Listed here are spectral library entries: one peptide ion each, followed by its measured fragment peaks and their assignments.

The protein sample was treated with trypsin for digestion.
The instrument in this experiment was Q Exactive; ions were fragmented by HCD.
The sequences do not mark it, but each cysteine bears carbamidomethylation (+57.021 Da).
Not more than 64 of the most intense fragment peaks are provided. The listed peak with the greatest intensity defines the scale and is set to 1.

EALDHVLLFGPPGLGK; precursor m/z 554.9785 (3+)
<pre>
(120.081 | 1.00) [immonium F]
(127.087 | 0.15) [int(GP-CO)]
(129.102 | 0.14) [y1-H2O]
(136.076 | 0.08)
(143.118 | 0.06) [int(GL-CO)]
(147.113 | 0.09) [y1]
(155.081 | 0.20) [int(GP)]
(171.113 | 0.10) [int(GL)]
(173.092 | 0.08) [a2]
(175.119 | 0.21)
(177.102 | 0.06) [int(FG-CO)]
(185.164 | 0.16)
(187.107 | 0.05) [y2-NH3]
(197.128 | 0.05)
(201.123 | 0.11) [int(LD-CO)]
(204.134 | 0.11) [y2]
(205.097 | 0.05) [int(FG)]
(213.159 | 0.09)
(215.139 | 0.05)
(229.118 | 0.08) [int(LD)]
(233.164 | 0.05)
(244.165 | 0.08)
(253.093 | 0.05) [int(DH)]
(268.165 | 0.07) [int(PGL)]
(284.676 | 0.28) [y6^2]
(310.163 | 0.06)
(317.218 | 0.06) [y3]
(325.186 | 0.05) [int(PGLG)]
(338.181 | 0.06)
(360.121 | 0.05)
(361.219 | 0.23)
(366.177 | 0.06) [int(LDH)]
(374.239 | 0.06) [y4]
(394.244 | 0.06)
(422.239 | 0.11) [int(PPGLG)]
(440.250 | 0.09)
(453.282 | 0.07)
(471.292 | 0.49) [y5]
(473.205 | 0.05)
(474.303 | 0.31)
(520.251 | 0.11)
(548.246 | 0.42) [b5-H2O]
(550.335 | 0.07)
(552.314 | 0.10)
(566.256 | 0.12) [b5]
(568.345 | 0.57) [y6]
(572.270 | 0.06)
(589.329 | 0.48)
(619.318 | 0.11)
(625.366 | 0.60) [y7]
(637.328 | 0.06) [a6]
(647.313 | 0.47) [b6-H2O]
(651.382 | 0.08)
(664.307 | 0.07)
(665.324 | 0.16) [b6]
(685.358 | 0.05)
(702.412 | 0.14)
(760.397 | 0.45) [b7-H2O]
(772.434 | 0.25) [y8]
(778.409 | 0.18) [b7]
(831.454 | 0.08)
(873.482 | 0.19) [b8-H2O]
(891.492 | 0.09) [b8]
(960.497 | 0.09)
</pre>
Conf.: confident